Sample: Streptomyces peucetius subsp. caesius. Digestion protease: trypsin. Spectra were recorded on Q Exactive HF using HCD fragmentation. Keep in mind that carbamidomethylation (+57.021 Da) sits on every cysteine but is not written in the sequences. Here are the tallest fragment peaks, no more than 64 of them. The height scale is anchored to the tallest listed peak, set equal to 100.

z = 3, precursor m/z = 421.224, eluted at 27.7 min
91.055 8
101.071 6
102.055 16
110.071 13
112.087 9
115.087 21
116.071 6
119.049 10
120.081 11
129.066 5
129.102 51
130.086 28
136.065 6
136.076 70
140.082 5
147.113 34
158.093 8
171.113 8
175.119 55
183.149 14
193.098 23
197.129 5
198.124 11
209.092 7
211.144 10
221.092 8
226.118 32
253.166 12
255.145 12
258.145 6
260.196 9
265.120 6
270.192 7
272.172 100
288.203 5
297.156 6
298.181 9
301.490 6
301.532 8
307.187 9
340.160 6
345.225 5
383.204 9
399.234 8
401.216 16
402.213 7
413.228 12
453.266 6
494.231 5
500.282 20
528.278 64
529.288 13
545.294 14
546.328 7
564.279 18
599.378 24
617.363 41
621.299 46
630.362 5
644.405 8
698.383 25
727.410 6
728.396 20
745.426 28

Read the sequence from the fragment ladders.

A neutral mass of 1260.650 Da follows from the precursor at m/z 421.224 with charge 3+.

y fragments, read from the C-terminus, starting with one water and one proton (19.018):
y1 175.119: +156.101 = R
y2 272.172: +97.053 = P
y3 401.216: +129.044 = E
y4 564.279: +163.063 = Y
y5 621.299: +57.020 = G
MH+ - last y ion: 640.36 = an unread stretch

b ladder as read from the N-terminus, with a proton (1.007) as the base:
b2 270.192: +269.185 = possibly L/I + R (order not shown)
b3 399.234: +129.042 = E
b4 528.278: +129.044 = E
b6 698.383: +170.105 = possibly A + V, or G + L/I (order not shown)

b 528.278 plus y 621.299 differs from the neutral mass plus two protons by 113.09 = L/I

So far the sequence reads (269.185 Da)EELGYEPR, with masses in place of the unread parts. Each L may be isoleucine.

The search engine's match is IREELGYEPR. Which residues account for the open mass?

IR accounts for the 269.185 gap (calc. 269.185).
Whole peptide: calculated 1260.646 Da, measured 1260.650.

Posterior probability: 0.99
Peak annotations: imm E at 102.055; imm R-NH3 at 112.087; imm Y at 136.076; y1-NH3 at 158.093; internal-LG at 171.113; y1 at 175.119; internal-GY-CO at 193.098; internal-GY at 221.092; b2-NH3 at 253.166; y2-NH3 at 255.145; b2 at 270.192; y2 at 272.172; y3-H2O at 383.204; b3 at 399.234; y3 at 401.216; a4 at 500.282; b4 at 528.278; y4 at 564.279; y5 at 621.299; b6 at 698.383